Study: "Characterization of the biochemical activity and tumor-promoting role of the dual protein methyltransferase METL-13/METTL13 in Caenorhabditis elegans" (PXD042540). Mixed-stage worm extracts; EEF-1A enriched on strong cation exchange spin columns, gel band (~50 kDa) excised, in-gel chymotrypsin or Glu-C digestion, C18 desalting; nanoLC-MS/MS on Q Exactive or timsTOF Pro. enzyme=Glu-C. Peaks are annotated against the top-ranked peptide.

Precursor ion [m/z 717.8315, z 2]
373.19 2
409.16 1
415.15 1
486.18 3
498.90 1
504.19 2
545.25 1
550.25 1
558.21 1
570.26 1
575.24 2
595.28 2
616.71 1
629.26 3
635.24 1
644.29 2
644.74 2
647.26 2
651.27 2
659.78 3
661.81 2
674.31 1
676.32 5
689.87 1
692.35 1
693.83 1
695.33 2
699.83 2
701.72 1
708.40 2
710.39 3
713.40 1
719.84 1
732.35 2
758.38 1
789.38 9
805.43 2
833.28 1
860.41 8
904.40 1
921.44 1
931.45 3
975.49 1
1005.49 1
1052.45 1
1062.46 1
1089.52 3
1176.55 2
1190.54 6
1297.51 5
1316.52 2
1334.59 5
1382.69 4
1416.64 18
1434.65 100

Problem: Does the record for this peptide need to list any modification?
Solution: No, there is none to report.

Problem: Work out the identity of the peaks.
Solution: [(732.35, "y7"), (789.38, "y8 +G"), (860.41, "y9 +A"), (931.45, "y10 +A"), (1089.52, "y12 +SA"), (1176.55, "y13 +S"), (575.24, "b7"), (1062.46, "b13"), (1190.54, "b14 +K"), (644.29, "b15 2+ +P"), (558.21, "b7-NH3"), (629.26, "b8-NH3"), (1434.65, "precursor")]

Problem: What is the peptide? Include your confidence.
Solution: NGSSSAAAGNSASKPE
Chance of being right: 99%

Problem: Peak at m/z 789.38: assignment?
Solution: m/z 789.38 is identified as y8, representing the last 8 residues (GNSASKPE), charge 1+.

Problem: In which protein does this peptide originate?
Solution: Chromo domain-containing protein cec-1 (cec-1, P34618), residues 270 to 285.

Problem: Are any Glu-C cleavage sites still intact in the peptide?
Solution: Count: 0.

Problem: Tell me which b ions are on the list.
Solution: b7, b13, b14 and b15.